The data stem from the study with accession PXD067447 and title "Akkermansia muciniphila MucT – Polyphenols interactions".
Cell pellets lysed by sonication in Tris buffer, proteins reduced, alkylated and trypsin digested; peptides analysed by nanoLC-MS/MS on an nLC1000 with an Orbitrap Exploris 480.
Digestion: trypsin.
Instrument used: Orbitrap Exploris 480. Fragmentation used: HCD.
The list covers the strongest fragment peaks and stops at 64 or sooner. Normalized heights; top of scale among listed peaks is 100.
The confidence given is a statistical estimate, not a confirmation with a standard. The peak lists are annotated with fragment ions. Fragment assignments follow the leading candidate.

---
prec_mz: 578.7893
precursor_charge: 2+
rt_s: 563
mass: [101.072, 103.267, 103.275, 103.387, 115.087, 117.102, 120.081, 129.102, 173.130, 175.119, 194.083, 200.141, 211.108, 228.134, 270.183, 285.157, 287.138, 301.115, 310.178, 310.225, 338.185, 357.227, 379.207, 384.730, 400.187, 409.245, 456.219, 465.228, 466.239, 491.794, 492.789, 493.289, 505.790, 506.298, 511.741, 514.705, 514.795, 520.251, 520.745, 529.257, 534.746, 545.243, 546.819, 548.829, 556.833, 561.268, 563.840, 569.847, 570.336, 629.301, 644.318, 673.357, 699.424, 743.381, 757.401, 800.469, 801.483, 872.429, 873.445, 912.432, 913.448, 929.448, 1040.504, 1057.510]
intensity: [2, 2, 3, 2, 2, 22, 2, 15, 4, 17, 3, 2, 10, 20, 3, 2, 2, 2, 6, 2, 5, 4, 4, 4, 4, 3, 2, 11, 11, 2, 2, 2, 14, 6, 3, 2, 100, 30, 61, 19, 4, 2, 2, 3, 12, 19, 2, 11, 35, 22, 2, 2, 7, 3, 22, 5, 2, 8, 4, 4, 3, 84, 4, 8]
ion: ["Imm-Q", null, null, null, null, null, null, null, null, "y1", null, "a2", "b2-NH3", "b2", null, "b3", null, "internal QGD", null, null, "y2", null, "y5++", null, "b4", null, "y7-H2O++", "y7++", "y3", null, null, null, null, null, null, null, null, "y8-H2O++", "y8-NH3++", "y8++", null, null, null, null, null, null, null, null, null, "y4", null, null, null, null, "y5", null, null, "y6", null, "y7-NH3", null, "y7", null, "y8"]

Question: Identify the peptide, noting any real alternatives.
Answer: VQGDKYQYR
Match confidence: 99%

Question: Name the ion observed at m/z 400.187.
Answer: The signal at m/z 400.187 corresponds to b4, namely the first 4 residues (VQGD), charge 1+.